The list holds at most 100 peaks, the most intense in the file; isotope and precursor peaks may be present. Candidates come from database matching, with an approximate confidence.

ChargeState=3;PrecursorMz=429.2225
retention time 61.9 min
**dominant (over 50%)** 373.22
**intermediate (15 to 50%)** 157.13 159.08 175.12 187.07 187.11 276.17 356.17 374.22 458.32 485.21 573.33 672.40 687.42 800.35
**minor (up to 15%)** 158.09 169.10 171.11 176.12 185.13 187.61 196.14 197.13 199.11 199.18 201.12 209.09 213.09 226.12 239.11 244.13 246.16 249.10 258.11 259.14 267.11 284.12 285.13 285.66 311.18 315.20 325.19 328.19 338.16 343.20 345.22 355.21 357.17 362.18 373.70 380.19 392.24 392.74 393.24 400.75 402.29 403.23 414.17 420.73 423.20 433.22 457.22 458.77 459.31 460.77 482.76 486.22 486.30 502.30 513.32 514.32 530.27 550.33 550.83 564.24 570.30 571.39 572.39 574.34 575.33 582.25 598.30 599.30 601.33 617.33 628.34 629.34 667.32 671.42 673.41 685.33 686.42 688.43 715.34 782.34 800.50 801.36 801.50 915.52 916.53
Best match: AFHEISDIPTR (99%)
Mods: none | Molecular formula: C57H88N16O18 | Monoisotopic mass: 1284.6463 Da | Precursor error: -0.5 ppm | Explained intensity: 38% | Protein: Lysine--tRNA ligase (lysS, Q5LW87) | Protein positions: 89-99 | Protein's organism: Ruegeria pomeroyi | Observed mass: 1284.646 Da
Assigned peaks: 158.09 y1-NH3; 175.12 y1; 176.12 y1 iso1; 187.11 y3++; 187.61 y3++ iso1; 259.14 y2-NH3; 276.17 y2; 338.16 b3-H2O; 355.21 y3-H2O; 362.18 int(HEI-H2O); 373.22 y3; 374.22 y3 iso1; 380.19 int(HEI); 457.22 b8++; 485.21 b4; 486.30 y4; 570.30 a5; 598.30 b5; 599.30 b5 iso1; 601.33 y5; 667.32 b6-H2O; 685.33 b6; 782.34 b7-H2O; 800.35 b7; 801.36 b7 iso1
Likely also present: GEAIDKVDIVAR, 3+, precursor 429.24. Ions: 187.07 b2; 246.16 y2; 258.11 b3; 345.22 y3; 486.22 b5; 573.33 y5; 672.40 y6; 800.50 y7; 915.52 y8

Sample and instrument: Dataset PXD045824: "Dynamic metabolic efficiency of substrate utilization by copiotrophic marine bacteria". The study's record names Alteromonas macleodii and Ruegeria pomeroyi DSS-3. The peptides result from digestion with trypsin. Instrument for these spectra: Orbitrap Fusion.